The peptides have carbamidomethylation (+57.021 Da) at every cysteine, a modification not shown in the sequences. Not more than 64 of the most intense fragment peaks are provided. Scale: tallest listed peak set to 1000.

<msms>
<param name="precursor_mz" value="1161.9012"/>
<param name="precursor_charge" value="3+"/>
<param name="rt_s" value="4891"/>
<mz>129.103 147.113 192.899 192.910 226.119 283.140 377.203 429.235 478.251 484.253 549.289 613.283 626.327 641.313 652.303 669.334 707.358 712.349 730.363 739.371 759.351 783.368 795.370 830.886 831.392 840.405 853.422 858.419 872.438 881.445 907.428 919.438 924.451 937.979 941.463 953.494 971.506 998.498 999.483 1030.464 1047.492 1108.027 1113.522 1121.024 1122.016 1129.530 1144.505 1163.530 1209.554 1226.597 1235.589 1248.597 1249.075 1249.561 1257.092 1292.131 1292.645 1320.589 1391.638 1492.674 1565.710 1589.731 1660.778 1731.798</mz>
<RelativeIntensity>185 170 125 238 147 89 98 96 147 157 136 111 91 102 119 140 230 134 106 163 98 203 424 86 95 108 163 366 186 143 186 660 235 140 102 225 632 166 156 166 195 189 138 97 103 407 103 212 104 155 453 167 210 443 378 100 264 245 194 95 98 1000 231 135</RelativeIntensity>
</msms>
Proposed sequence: VSLEETAQLPSAPQ(+0.98)GSRAAPTAASDQPDSAATTEK [0.65]; else VSLEETAQLPSAPQGSR(+0.98)AAPTAASDQPDSAATTEK [0.30]
Too few site-determining ions to place the modification firmly.
Protein: Partner of Y14 and mago (PYM1, Q9BRP8); Position in protein: 116-150; Protein's organism: Homo sapiens
Assignments under the best match:
1589.731: y_16
919.438: y_9
971.506: b_9
1249.561: y_12
795.370: y_16^2
1129.530: y_23^2
1257.092: y_26^2
858.419: b_8
1320.589: y_13
1660.778: y_17
707.358: y_7
953.494: b_9-H2O
1047.492: y_10
1391.638: y_14
129.103: y_1-H2O
147.113: y_1
1030.464: y_10-NH3
226.119: int(QP)
478.251: y_4
549.289: y_5
1731.798: y_18
712.349: b_7-H2O
840.405: b_8-H2O
730.363: b_7
1144.505: y_11-H2O
641.313: b_6-H2O
377.203: y_3
1121.024: y_23-NH3^2
429.235: b_4
831.392: y_17^2 isotope
1492.674: y_15
830.886: y_17^2

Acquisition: In terms of species, the sample is from Homo sapiens. Sample details: material: saliva; clinical group: healthy; fraction: 2. Digestion was done with trypsin. The fragments were produced by HCD.